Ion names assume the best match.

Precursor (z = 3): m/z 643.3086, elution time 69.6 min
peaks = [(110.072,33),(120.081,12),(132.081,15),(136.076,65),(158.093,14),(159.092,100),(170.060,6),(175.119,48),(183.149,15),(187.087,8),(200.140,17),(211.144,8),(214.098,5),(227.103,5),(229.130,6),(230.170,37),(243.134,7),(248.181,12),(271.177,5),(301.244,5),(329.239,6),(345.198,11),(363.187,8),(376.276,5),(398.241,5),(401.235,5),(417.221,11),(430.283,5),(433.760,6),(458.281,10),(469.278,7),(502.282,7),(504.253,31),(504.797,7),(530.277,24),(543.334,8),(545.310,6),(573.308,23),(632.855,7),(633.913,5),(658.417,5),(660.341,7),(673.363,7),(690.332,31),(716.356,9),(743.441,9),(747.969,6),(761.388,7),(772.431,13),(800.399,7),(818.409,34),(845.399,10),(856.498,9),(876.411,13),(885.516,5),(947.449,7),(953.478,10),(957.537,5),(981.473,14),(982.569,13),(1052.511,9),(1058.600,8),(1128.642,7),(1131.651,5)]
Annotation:
159.092	immonium W
136.076	immonium Y
175.119	y1
230.170	tag ion
818.409	b6
504.253	y5
690.332	y6
573.308	b3
981.473	b7
158.093	y1-17
876.411	y7
345.198	b1
417.221	y4
953.478	a7
458.281	b2
1052.511	b8
947.449	y8
800.399	b6-18
660.341	b4
761.388	b5
545.310	a3
229.130	y2-17
430.283	a2
Proposed sequence: [TMT6plex]-DIDSTGYAWWSGNAR (99%)
Chemical formula: C83[13C]4H123N22[15N]O27; Theoretical neutral mass: 1926.9063 Da; Share of listed intensity explained: 58%; Backbone bonds with an ion: 12 of 14; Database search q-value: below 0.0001; Neutral mass: 1926.904 Da

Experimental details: Organism of origin: Synechococcus elongatus PCC 7942 = FACHB-805. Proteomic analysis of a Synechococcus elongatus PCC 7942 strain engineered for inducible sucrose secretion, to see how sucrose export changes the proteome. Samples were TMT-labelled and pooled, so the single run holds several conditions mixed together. Protein pellets digested with trypsin in ammonium bicarbonate/trifluoroethanol after TCEP/iodoacetamide; C18 StageTip cleanup; TMT labelling, pooled, SepPak cleanup; nanoLC C18 125 min gradient; Q Exactive HF-X, top-10 HCD. Conditions of this sample: strain: PCC 7942. The sample was digested using trypsin.